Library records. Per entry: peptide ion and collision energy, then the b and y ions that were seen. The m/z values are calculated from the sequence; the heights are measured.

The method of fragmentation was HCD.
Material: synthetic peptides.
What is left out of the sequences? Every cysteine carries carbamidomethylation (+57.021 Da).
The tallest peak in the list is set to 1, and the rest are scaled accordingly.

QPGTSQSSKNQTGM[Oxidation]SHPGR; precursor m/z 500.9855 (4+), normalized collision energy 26
329.193 → 0.32 [y3]
379.174 → 0.11 [y7²⁺]
429.698 → 0.26 [y8²⁺]
439.211 → 0.11 [y12³⁺]
468.221 → 0.42 [y13³⁺]
510.907 → 0.37 [y14³⁺]
539.918 → 1.00 [y15³⁺]
550.749 → 0.21 [y10²⁺]
573.601 → 0.05 [y16³⁺]
592.608 → 0.68 [y17³⁺]
614.796 → 0.05 [y11²⁺]
658.312 → 0.11 [y12²⁺]
701.828 → 0.21 [y13²⁺]
757.341 → 0.11 [y7]

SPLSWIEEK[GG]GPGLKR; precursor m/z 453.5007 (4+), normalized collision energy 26
175.119 → 0.03 [y1]
185.092 → 0.10 [b2]
285.690 → 0.03 [y5²⁺]
298.176 → 0.07 [b3]
303.214 → 0.02 [y2]
314.200 → 0.13 [y6²⁺]
333.530 → 0.03 [y8³⁺]
376.544 → 0.04 [y9³⁺]
385.208 → 0.07 [b4]
414.238 → 0.08 [y10³⁺]
435.269 → 0.20 [y7²⁺]
473.319 → 0.02 [y4]
476.265 → 0.09 [y11³⁺]
499.791 → 0.38 [y8²⁺]
505.276 → 0.03 [y12³⁺]
542.970 → 0.08 [y13³⁺]
546.295 → 0.06 [b14³⁺]
564.312 → 1.00 [y9²⁺]
570.372 → 0.03 [y5]
571.287 → 0.18 [b5]
575.321 → 0.19 [y14³⁺]
620.854 → 0.29 [y10²⁺]
627.394 → 0.14 [y6]
669.838 → 0.03 [b11²⁺]
684.372 → 0.09 [b6]
713.894 → 0.13 [y11²⁺]
757.410 → 0.20 [y12²⁺]

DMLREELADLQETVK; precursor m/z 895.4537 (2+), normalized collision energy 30
147.113 → 0.37 [y1]
246.181 → 0.26 [y2]
247.075 → 0.07 [b2]
347.229 → 0.28 [y3]
444.218 → 0.02 [b7²⁺]
476.271 → 0.18 [y4]
479.737 → 0.02 [b8²⁺]
516.260 → 0.07 [b4]
537.250 → 0.18 [b9²⁺]
593.792 → 0.14 [b10²⁺]
604.330 → 0.11 [y5]
645.302 → 0.06 [b5]
657.822 → 0.10 [b11²⁺]
717.414 → 0.37 [y6]
722.343 → 0.11 [b12²⁺]
772.420 → 0.06 [y13²⁺]
772.867 → 0.13 [b13²⁺]
774.345 → 0.16 [b6]
832.441 → 0.10 [y7]
837.940 → 0.64 [y14²⁺]
887.429 → 0.34 [b7]
903.478 → 0.09 [y8]
958.466 → 0.37 [b8]
1016.562 → 0.07 [y9]
1073.493 → 1.00 [b9]
1145.605 → 0.03 [y10]
1186.577 → 0.47 [b10]
1274.647 → 0.07 [y11]
1314.636 → 0.24 [b11]
1443.678 → 0.27 [b12]
1544.726 → 0.14 [b13]
1643.795 → 0.15 [b14]

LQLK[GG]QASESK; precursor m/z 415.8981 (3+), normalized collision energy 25
147.113 → 0.08 [y1]
225.613 → 0.03 [y4²⁺]
234.145 → 0.53 [y2]
242.150 → 0.88 [b2]
261.132 → 0.03 [y5²⁺]
299.190 → 0.23 [b4²⁺]
325.161 → 0.04 [y6²⁺]
355.234 → 0.21 [b3]
363.187 → 0.08 [y3]
363.219 → 0.06 [b5²⁺]
398.737 → 0.05 [b6²⁺]
446.230 → 0.31 [y7²⁺]
450.219 → 0.67 [y4]
502.772 → 0.83 [y8²⁺]
521.257 → 1.00 [y5]
550.291 → 0.05 [b9²⁺]
597.372 → 0.10 [b4]
649.315 → 0.56 [y6]
725.430 → 0.03 [b5]
891.453 → 0.06 [y7]

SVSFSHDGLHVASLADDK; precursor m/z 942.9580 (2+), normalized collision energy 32
147.113 → 0.28 [y1]
187.108 → 0.33 [b2]
262.140 → 0.82 [y2]
274.140 → 0.25 [b3]
377.167 → 0.44 [y3]
448.204 → 0.54 [y4]
534.249 → 0.27 [b10²⁺]
561.288 → 0.22 [y5]
583.783 → 0.19 [b11²⁺]
619.302 → 0.31 [b12²⁺]
645.299 → 0.08 [b6]
648.320 → 0.47 [y6]
662.818 → 0.21 [b13²⁺]
689.341 → 0.43 [y13²⁺]
719.357 → 1.00 [y7]
732.857 → 0.44 [y14²⁺]
754.878 → 0.09 [b15²⁺]
760.326 → 0.36 [b7]
806.392 → 0.19 [y15²⁺]
812.392 → 0.33 [b16²⁺]
818.425 → 0.35 [y8]
849.908 → 0.63 [y16²⁺]
869.905 → 0.22 [b17²⁺]
930.432 → 0.41 [b9]
955.484 → 0.51 [y9]
1067.490 → 0.54 [b10]
1068.568 → 0.14 [y10]
1125.590 → 0.54 [y11]
1166.559 → 0.42 [b11]
1237.596 → 0.23 [b12]
1240.617 → 0.52 [y12]
1324.628 → 0.13 [b13]
1377.676 → 0.26 [y13]
1464.708 → 0.22 [y14]
1508.749 → 0.08 [b15]
1623.776 → 0.21 [b16]
1698.808 → 0.13 [y16]

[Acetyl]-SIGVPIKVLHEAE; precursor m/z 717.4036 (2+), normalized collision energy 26
148.060 → 0.02 [y1]
243.134 → 0.04 [b2]
300.155 → 1.00 [b3]
348.140 → 0.03 [y3]
399.224 → 0.24 [b4]
485.199 → 0.10 [y4]
496.277 → 0.01 [b5]
518.295 → 0.35 [y9²⁺]
543.837 → 0.12 [b10²⁺]
567.830 → 0.03 [y10²⁺]
596.340 → 0.05 [y11²⁺]
598.283 → 0.04 [y5]
608.358 → 0.31 [b11²⁺]
643.877 → 0.22 [b12²⁺]
652.882 → 0.06 [y12²⁺]
697.352 → 0.03 [y6]
825.446 → 0.04 [y7]
836.524 → 0.03 [b8]
938.531 → 0.02 [y8]
949.608 → 0.06 [b9]
1035.583 → 0.72 [y9]
1086.667 → 0.04 [b10]
1134.652 → 0.01 [y10]
1191.673 → 0.04 [y11]

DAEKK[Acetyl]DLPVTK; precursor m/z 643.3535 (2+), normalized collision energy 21
147.113 → 0.41 [y1]
248.160 → 0.79 [y2]
316.114 → 0.12 [b3]
444.209 → 0.28 [b4]
444.282 → 0.94 [y4]
470.243 → 0.09 [b8²⁺]
485.800 → 0.49 [y8²⁺]
550.322 → 0.35 [y9²⁺]
557.366 → 1.00 [y5]
570.301 → 0.14 [b10²⁺]
585.840 → 0.95 [y10²⁺]
614.314 → 0.39 [b5]
672.393 → 0.29 [y6]
729.341 → 0.97 [b6]
842.425 → 0.94 [b7]
1038.547 → 0.70 [b9]
1139.594 → 0.23 [b10]

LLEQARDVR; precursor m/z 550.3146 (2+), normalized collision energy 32
175.119 → 0.08 [y1]
227.175 → 0.04 [b2]
274.187 → 1.00 [y2]
372.709 → 0.04 [y6²⁺]
389.214 → 0.01 [y3]
493.773 → 0.01 [y8²⁺]
711.415 → 0.01 [b6]
826.442 → 0.76 [b7]
925.510 → 0.02 [b8]

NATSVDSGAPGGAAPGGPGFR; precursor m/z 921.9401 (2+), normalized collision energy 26
186.087 → 0.04 [b2]
287.135 → 0.03 [b3]
374.167 → 0.02 [b4]
473.235 → 0.01 [b5]
476.262 → 0.02 [y4]
520.767 → 0.04 [y12²⁺]
533.283 → 0.01 [y5]
588.262 → 0.02 [b6]
590.305 → 0.01 [y6]
675.294 → 0.01 [b7]
687.357 → 0.29 [y7]
732.316 → 0.02 [b8]
758.394 → 0.08 [y8]
803.353 → 0.10 [b9]
829.432 → 0.03 [y9]
886.453 → 0.03 [y10]
943.474 → 0.04 [y11]
1040.527 → 1.00 [y12]
1085.486 → 0.01 [b13]
1111.564 → 0.07 [y13]
1156.523 → 0.03 [b14]
1168.586 → 0.12 [y14]
1255.618 → 0.12 [y15]
1370.645 → 0.22 [y16]
1469.713 → 0.05 [y17]
1556.745 → 0.05 [y18]

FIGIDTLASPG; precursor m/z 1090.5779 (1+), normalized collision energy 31
260.124 → 1.00 [y3]
261.160 → 0.51 [b2]
318.181 → 0.77 [b3]
431.265 → 0.35 [b4]
546.292 → 0.39 [b5]
647.340 → 0.55 [b6]
760.424 → 0.32 [b7]
773.404 → 0.44 [y8]
831.461 → 0.22 [b8]

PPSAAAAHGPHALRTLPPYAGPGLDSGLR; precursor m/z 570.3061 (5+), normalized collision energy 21
274.145 → 0.03 [y5²⁺]
330.687 → 0.02 [y6²⁺]
345.224 → 0.05 [y3]
407.725 → 0.57 [y8²⁺]
432.257 → 0.14 [y4]
436.235 → 0.25 [y9²⁺]
471.754 → 0.03 [y10²⁺]
516.951 → 0.07 [b16³⁺]
547.283 → 0.34 [y5]
549.302 → 0.07 [b17³⁺]
566.293 → 0.01 [b7]
581.653 → 0.03 [b18³⁺]
636.008 → 0.39 [b19³⁺]
659.687 → 0.41 [b20³⁺]
660.367 → 0.33 [y6]
678.694 → 1.00 [b21³⁺]
717.389 → 0.16 [y7]
718.381 → 0.05 [b15²⁺]
730.052 → 0.42 [b23³⁺]
767.747 → 0.02 [b24³⁺]
774.923 → 0.04 [b16²⁺]
806.089 → 0.01 [b25³⁺]
814.442 → 0.11 [y8]
871.463 → 0.06 [y9]
942.500 → 0.02 [y10]
1017.537 → 0.01 [b21²⁺]